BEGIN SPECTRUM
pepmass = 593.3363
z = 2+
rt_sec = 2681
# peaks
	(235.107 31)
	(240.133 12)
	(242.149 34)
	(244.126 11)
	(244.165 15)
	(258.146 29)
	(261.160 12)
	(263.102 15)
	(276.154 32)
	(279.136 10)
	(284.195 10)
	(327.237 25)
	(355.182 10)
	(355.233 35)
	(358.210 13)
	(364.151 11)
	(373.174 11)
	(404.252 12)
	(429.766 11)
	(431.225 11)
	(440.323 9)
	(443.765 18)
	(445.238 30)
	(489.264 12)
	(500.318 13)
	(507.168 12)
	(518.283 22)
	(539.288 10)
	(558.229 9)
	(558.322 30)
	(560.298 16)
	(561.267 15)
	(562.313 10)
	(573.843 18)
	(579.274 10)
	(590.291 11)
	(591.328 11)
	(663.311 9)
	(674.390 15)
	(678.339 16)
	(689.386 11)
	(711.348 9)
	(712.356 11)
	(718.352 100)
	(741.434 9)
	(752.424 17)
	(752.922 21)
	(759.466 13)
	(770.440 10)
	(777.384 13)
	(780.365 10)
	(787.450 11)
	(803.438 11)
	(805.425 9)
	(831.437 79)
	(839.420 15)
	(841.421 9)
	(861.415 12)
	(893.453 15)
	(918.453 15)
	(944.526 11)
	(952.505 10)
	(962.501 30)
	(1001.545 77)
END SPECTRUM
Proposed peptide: ALGLLC(cam)ISNPK, 0.99
Modifications: carbamidomethylation on C6
Calculated mass: 1184.6587 Da
Error: -0.6 ppm
Explained intensity: 40%
Bond coverage: 8 of 10
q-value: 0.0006
Neutral mass: 1184.658 Da
Cleavage: one end was not made by the enzyme
Fragment matches:
m/z 242.149: b3
m/z 244.165: y2
m/z 284.195: LGL internal
m/z 327.237: a4
m/z 355.233: b4
m/z 358.210: y3
m/z 445.238: y4
m/z 558.322: y5
m/z 718.352: y6
m/z 741.434: b7
m/z 831.437: y7
m/z 944.526: y8
m/z 1001.545: y9

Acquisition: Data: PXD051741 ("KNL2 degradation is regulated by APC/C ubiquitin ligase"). Species: Arabidopsis thaliana. The sample: extract: IgG bead affinity purification, in-gel tryptic digest. Enzymatic digestion was performed using trypsin. Instrument used: maXis.